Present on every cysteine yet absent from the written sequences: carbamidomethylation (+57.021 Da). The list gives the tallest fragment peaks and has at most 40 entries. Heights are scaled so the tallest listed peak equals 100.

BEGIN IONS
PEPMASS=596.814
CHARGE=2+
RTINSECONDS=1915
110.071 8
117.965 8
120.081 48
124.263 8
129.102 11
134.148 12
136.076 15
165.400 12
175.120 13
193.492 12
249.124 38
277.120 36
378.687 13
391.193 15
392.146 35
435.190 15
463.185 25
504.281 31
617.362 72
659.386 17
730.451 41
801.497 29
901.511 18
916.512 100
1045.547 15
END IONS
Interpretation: FEDAIIISER 99%
Elemental formula: C53H85N13O18 | Monoisotopic mass: 1191.6136 Da | Matched intensity: 79% | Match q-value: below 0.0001 | Protein: DNA-directed RNA polymerase subunit beta (rpoB, A0A0D8FWV3) | Position in protein: 722-731 | Species: Ferrimicrobium acidiphilum | Specificity: one end was not made by the enzyme | Order taken from the database: S8-E9
Fragment ions: 916.512: y8, 617.362: y5, 120.081: imm F, 730.451: y6, 249.124: a2, 277.120: b2, 392.146: b3, 504.281: y4, 801.497: y7, 463.185: b4, 1045.547: y9, 391.193: y3, 435.190: a4, 175.120: y1

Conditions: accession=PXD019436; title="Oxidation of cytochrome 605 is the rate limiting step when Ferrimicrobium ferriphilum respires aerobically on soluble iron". Organism(s): Ferrimicrobium acidiphilum DSM 19497. Sample details: strain: DSM 19497; material: cells. Proteolysis: trypsin. Acquisition details: instrument Orbitrap Fusion, fragmentation HCD.